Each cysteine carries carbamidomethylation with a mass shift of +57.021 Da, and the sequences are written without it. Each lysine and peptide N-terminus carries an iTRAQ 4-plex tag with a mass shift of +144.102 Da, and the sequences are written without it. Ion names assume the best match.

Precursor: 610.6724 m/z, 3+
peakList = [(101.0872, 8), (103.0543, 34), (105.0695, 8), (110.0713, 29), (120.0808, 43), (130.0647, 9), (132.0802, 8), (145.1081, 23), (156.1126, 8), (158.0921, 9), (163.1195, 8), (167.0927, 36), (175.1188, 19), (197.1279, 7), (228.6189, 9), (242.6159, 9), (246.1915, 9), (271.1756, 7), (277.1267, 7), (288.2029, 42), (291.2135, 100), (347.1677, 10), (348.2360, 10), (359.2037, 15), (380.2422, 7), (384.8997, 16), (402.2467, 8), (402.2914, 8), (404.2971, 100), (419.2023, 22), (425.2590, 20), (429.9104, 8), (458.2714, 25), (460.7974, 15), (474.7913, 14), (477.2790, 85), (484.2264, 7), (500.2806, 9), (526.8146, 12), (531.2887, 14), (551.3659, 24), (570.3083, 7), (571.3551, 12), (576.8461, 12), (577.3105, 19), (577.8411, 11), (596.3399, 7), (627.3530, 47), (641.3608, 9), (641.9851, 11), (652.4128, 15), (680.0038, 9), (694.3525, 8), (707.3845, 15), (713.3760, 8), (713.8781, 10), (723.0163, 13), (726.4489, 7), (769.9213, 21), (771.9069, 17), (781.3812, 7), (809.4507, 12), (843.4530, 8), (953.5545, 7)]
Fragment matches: 175.1188 = y1 +R, 288.2029 = y2 +L, 531.2887 = y5 +GGE, 694.3525 = y6 +Y, 781.3812 = y7 +S, 627.3530 = y10²⁺ +KVT, 713.3760 = y12²⁺ +GD, 769.9213 = y13²⁺ +L, 577.3105 = b4, 425.2590 = b5²⁺ +K, 474.7913 = b6²⁺ +V, 707.3845 = b11²⁺, 771.9069 = b12²⁺ +E, 158.0921 = y1-NH3, 271.1756 = y2-NH3, 641.3608 = b9-H2O²⁺, 120.0808 = imm. F, 145.1081 = whole tag, 713.8781 = y12²⁺+i
Suggested sequence: FLGDKVTSYGGELR
Match confidence: very strong
Molecular formula: C77[13C]6H132N20[15N]2O24
Calculated monoisotopic mass: 1828.9927 Da
Precursor error: +1.5 ppm
Bond coverage: 11 of 13
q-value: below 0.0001
Source protein: Basement membrane-specific heparan sulfate proteoglycan core protein (HSPG2, P98160)
Position in protein: 997-1010
Protein's organism: Homo sapiens
Measured neutral mass: 1828.995 Da

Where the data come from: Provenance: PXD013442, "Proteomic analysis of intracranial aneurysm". The biological source of the sample is Homo sapiens. The study examines the proteomic basis of intracranial aneurysm formation, rupture and subsequent cerebral vasospasm. Pooled brain vessel tissue and serum from three patient subgroups with intracranial aneurysm and a control group without cerebrovascular disorder were compared by iTRAQ labelling, with each run holding all four groups. The proteins had been digested by trypsin. Spectra from LTQ Orbitrap, fragmentation method HCD.